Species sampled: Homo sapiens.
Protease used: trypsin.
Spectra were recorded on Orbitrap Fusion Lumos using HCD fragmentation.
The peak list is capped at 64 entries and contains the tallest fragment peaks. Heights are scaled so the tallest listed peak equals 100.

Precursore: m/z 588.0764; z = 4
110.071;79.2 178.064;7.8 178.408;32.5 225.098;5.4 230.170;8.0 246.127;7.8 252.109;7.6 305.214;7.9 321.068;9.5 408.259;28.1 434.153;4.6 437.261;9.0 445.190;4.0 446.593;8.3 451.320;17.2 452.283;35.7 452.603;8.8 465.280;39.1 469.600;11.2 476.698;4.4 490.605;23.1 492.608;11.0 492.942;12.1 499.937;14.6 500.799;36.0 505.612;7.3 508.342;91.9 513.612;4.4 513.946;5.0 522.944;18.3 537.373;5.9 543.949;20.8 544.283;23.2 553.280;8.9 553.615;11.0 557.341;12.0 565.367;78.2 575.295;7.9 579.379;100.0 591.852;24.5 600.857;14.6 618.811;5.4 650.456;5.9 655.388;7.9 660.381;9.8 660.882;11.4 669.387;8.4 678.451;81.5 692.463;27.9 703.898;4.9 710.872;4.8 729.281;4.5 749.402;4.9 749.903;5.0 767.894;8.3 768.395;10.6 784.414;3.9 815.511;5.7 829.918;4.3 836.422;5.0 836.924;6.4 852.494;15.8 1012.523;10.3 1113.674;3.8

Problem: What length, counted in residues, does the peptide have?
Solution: Number of residues: 15.

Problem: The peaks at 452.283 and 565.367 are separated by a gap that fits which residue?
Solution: The separation is 113.084, consistent with leucine or isoleucine (L/I) at residue mass 113.084.

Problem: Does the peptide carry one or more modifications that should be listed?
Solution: Yes, record a TMTpro tag on the N-terminus, carbamidomethylation on C10, carbamidomethylation on C11 and a TMTpro tag on K15.

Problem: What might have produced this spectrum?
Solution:
1. [TMTpro]-FIIHNALSHC[Carbamidomethyl]C[Carbamidomethyl]LAGK[TMTpro] [0.99]

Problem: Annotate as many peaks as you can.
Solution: 110.07 immonium H, 225.10 int SH, 252.11 int HN, 305.21 whole tag, 321.07 int C[Carbamidomethyl]C[Carbamidomethyl], 408.26 b4 2+, 434.15 int C[Carbamidomethyl]C[Carbamidomethyl]L, 446.59 b9 3+, 451.32 y1, 452.28 b1, 465.28 b5 2+, 499.94 b10 3+, 500.80 b6 2+, 508.34 y2, 537.37 a2, 553.28 b11 3+, 553.62 b11 3+ iso1, 557.34 b7 2+, 565.37 b2, 575.30 y7 2+, 579.38 y3, 591.85 b8-H2O 2+, 600.86 b8 2+, 618.81 y8 2+, 650.46 a3, 660.38 b9-H2O 2+, 660.88 b9-H2O 2+ iso1, 669.39 b9 2+, 678.45 b3, 692.46 y4, 710.87 y10 2+, 749.40 b10 2+, 749.90 b10 2+ iso1, 767.89 y11 2+, 768.40 y11 2+ iso1, 815.51 b4, 836.42 y12 2+, 836.92 y12 2+ iso1, 852.49 y5, 1012.52 y6, 1113.67 b7

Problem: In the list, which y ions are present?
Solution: y1, y2, y3, y4, y5, y6, y7, y8, y10, y11 and y12.